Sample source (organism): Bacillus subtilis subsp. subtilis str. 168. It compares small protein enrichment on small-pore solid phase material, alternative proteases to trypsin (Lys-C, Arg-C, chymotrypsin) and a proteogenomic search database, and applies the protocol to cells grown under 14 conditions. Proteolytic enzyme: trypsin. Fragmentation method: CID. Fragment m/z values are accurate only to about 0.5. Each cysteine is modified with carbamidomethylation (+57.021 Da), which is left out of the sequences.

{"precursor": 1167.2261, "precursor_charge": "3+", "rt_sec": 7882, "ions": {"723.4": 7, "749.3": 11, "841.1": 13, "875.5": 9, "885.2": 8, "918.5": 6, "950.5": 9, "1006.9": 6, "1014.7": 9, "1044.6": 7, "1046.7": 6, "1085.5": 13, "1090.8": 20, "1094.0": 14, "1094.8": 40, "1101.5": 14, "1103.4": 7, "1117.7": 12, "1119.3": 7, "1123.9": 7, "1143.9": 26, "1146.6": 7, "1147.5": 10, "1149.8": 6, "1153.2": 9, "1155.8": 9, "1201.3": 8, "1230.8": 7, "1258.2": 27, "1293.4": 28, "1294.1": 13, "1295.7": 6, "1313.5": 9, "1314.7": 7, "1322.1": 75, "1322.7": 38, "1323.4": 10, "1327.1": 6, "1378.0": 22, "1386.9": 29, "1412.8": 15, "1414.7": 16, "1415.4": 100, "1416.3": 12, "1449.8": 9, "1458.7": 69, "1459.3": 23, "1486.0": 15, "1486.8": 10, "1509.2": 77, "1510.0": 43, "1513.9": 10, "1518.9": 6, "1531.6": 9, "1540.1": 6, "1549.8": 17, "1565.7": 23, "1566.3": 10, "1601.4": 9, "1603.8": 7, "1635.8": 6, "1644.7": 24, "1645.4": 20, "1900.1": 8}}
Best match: IVSALTSGEGADLVCEMSGHPSAIAQGLAMAAN(deam)GGR
ID confidence: low, 50%
Close rivals: IVSALTSGEGADLVCEMSGHPSAIAQ(deam)GLAMAANGGR - very low, 5%
Same sequence; the site is what is uncertain.
Neutral mass: 3498.656 Da
Ion assignments (first sequence): 918.5 is y10, 1046.7 is y11 +Q, 1117.7 is y12 +A, 1230.8 is y13 +I, 1094.0 is y22++, 1143.9 is y23++ +V, 1293.4 is y26++ +ADL, 1414.7 is y29++ +GEG, 1565.7 is y32++ +LTS, 1644.7 is y34++ +SA, 1101.5 is b12, 1295.7 is b14-H2O